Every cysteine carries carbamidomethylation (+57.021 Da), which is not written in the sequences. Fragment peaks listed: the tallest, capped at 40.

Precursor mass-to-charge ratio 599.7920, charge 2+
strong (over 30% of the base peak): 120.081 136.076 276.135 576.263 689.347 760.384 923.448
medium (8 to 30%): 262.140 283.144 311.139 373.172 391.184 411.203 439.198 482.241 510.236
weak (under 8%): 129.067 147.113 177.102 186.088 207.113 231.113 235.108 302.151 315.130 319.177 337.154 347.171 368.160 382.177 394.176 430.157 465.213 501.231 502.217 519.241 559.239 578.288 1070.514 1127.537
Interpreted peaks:
- 147.11: y1 +K
- 262.14: y2 +D
- 391.18: y3 +E
- 519.24: y4 +Q
- 576.26: y5 +G
- 689.35: y6 +I
- 760.38: y7 +A
- 923.45: y8 +Y
- 1070.51: y9 +F
- 1127.54: y10 +G
- 129.07: b2 +AG
- 276.14: b3 +F
- 439.20: b4 +Y
- 510.24: b5 +A
- 373.17: y3-H2O
- 501.23: y4-H2O
- 502.22: y4-NH3
- 559.24: y5-NH3
- 411.20: a4
- 482.24: a5
- 186.09: GQ internal
- 207.11: YA-CO internal
- 235.11: YA internal
- 283.14: FY-CO internal
- 311.14: FY internal
- 315.13: GQE internal
- 368.16: GFY internal
- 382.18: FYA internal
- 430.16: GQED internal
- 120.08: imm. F
- 136.08: imm. Y
Possible identities:
- AGFYAIGQEDK: 99%
Molecular formula: C54H79N13O18 | From protein: Baculoviral IAP repeat-containing protein 8 (BIRC8, Q96P09) | Position in protein: 26-36 | Organism: Homo sapiens | Neutral mass: 1197.569 Da | Order not shown by the fragments: none

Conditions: In terms of species, the sample is from Homo sapiens. Cleaved with trypsin. How were the ions fragmented? By HCD.